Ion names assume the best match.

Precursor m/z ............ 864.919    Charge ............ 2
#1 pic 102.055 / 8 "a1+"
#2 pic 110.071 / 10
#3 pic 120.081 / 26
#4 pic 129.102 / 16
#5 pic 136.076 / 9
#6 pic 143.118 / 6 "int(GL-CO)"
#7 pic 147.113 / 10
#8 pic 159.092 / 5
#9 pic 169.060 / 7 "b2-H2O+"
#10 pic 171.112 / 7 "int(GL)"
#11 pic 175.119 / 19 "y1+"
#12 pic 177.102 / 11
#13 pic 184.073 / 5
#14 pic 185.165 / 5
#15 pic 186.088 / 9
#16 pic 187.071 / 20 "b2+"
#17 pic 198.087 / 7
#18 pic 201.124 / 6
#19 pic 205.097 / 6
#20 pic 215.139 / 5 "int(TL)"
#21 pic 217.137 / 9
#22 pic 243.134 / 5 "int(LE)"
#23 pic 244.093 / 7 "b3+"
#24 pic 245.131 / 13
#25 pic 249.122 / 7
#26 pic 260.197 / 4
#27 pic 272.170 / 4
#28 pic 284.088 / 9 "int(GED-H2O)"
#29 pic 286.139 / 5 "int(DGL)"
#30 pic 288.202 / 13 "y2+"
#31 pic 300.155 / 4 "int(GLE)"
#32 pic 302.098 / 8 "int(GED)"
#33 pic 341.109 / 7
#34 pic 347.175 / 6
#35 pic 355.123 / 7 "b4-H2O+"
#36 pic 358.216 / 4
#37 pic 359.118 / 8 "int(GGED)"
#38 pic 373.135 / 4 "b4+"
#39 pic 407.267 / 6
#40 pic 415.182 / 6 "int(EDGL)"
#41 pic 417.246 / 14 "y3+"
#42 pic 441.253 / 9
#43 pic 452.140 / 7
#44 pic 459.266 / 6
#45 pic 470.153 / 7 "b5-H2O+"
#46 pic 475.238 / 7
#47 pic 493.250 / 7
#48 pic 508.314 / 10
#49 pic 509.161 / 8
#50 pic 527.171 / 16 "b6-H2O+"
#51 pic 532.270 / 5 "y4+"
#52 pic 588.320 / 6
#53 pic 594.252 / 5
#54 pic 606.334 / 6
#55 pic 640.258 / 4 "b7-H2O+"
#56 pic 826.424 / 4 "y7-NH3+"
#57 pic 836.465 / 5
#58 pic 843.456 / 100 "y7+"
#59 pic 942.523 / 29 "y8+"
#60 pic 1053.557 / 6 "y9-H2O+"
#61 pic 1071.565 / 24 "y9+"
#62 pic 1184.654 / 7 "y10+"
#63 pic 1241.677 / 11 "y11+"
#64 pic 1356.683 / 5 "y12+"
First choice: EGGEDGLEVPTLDELR
Match probability: 99%
Formula: C72H117N19O30
Share of listed intensity explained: 60%
Backbone bonds with an ion: 12 of 15
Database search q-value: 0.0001
Organism: Neurospora crassa
Observed mass: 1727.823 Da
Stretches of unproven order: E1-G2, P10-L12

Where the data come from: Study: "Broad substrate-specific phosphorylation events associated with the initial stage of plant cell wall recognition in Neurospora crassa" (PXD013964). The origin of the sample is Neurospora crassa. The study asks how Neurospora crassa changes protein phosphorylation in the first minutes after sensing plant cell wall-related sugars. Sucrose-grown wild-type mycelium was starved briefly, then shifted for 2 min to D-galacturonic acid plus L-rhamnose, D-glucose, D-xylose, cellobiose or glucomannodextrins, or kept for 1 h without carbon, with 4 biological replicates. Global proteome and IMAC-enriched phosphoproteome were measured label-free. Enzyme: trypsin. Acquisition instrument: Q Exactive.